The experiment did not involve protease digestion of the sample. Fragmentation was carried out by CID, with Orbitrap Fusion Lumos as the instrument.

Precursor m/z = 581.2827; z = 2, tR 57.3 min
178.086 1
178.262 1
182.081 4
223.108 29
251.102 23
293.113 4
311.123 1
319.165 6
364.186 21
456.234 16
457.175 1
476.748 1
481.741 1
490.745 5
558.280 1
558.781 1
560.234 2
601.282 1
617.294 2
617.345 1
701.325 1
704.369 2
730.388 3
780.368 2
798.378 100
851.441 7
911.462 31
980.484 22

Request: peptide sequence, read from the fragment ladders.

Precursor: m/z 581.2827; charge: 2+; neutral mass: 1160.551 Da.

Take water plus a proton (19.018) as the start and read the y series from the C-terminus:
y1 182.081: +163.063 = Y
y2 311.123: +129.042 = E
y 701.325: +390.202 = an unread stretch
y 798.378: +97.053 = P
y 911.462: +113.084 = L/I
From the end of the y ladder to the whole peptide (MH+): 250.10 = possibly C + F, or S + Y

b-ion series, N-terminus onward, starting at 1.007 (a proton):
b2 251.102: +250.095 = possibly C + F, or S + Y
b3 364.186: +113.084 = L/I
b5 617.345: +253.159 = possibly P + R
b6 704.369: +87.024 = S
b7 851.441: +147.072 = F
b8 980.484: +129.043 = E
The whole peptide (MH+ - H2O) lies 163.06 above the last b ion, matching Y

Given the precursor mass, the b ion at 617.345 and the y ion at 701.325 break bonds that are 156.10 apart: R

That gives <gap 250.095>LPRSFEY; these steps do not settle the rest. Mass does not tell L from I, so L stands for either.

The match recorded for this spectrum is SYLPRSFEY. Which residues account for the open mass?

250.095 = SY (calculated 250.095)
Its calculated mass is 1160.550 Da, and the precursor gives 1160.551.

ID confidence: very strong, 99%
Peak identities: y1 (182.081), a2 (223.108), b2 (251.102), y2-H2O (293.113), y2 (311.123), b3 (364.186), y7++ (456.234), b8-H2O++ (481.741), b8++ (490.745), b5 (617.345), y5 (701.325), b6 (704.369), y6-H2O (780.368), y6 (798.378), b7 (851.441), y7 (911.462), b8 (980.484)